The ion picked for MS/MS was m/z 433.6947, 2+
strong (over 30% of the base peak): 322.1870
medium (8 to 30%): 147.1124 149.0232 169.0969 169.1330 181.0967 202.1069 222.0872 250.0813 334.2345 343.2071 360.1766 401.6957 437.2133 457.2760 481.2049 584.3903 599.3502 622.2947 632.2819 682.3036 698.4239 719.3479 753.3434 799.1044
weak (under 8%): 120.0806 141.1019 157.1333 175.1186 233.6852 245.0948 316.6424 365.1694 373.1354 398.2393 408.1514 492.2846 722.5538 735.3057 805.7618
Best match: M(+15.99)PGGADFR (confident)
Mods: oxidation on M1 | Formula: C36H55N11O12S | Share of listed intensity explained: 42% | From protein: Branched chain amino acid ABC transporter substrate-binding protein (THSYN_19440, A0A2K8UBE9) | Measured neutral mass: 865.375 Da | Order not fixed by the main ion series: G3-A5
Peak annotations: 120.0806 [imm. F], 175.1186 [y1], 181.0967 [b2-CH4SO], 245.0948 [b2], 322.1870 [y2], 360.1766 [y7 2+], 401.6957 [p-CH4SO 2+], 437.2133 [y3], 481.2049 [b6-CH4SO], 622.2947 [y6], 719.3479 [y7]

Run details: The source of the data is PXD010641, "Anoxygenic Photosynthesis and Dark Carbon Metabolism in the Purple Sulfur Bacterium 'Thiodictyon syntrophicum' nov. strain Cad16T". Material from Candidatus Thiodictyon syntrophicum str. Cad16 was analysed. Proteins were proteolysed with trypsin. Acquisition: HCD on Q Exactive.